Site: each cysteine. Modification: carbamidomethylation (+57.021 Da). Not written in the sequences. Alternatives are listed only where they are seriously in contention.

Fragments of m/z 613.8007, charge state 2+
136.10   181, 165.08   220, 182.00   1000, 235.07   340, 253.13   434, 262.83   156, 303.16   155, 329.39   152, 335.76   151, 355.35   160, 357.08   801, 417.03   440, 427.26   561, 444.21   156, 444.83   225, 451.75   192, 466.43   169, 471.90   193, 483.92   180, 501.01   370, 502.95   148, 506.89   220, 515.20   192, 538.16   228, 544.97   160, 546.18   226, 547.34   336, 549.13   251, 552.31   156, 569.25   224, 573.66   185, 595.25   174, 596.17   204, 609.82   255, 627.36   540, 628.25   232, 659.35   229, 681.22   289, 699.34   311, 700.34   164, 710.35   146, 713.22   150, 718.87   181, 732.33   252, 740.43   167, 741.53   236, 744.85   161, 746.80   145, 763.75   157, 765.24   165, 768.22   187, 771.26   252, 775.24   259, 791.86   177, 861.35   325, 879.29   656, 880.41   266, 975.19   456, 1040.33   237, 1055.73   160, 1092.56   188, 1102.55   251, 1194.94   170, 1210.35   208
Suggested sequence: YAIPTIDAEAY (prob. 99%)
Elemental formula: C57H83N11O19
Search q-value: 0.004
Organism: Homo sapiens
Neutral mass: 1225.587 Da
Termini: one end was not made by the enzyme
Order taken from the database: Y1-A2, P4-T5, D7-E9
Marked peaks: 182.00 y1, 235.07 b2, 253.13 y2, 427.26 b4-18, 546.18 b5, 659.35 b6, 681.22 y6, 879.29 y8, 880.41 y8 isotope

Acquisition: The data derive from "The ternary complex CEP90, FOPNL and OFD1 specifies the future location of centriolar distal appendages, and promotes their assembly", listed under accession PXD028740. The biological material was derived from Homo sapiens. Experimental condition: strain: HEK293 Flp-In T-REx; material: centrosome-nucleus complexes; extract: streptavidin pull-down (BioID). The proteins were cleaved with trypsin. Spectra were acquired by CID fragmentation; the instrument was Orbitrap Fusion. Fragments were measured at unit resolution, so match them within 0.5 m/z.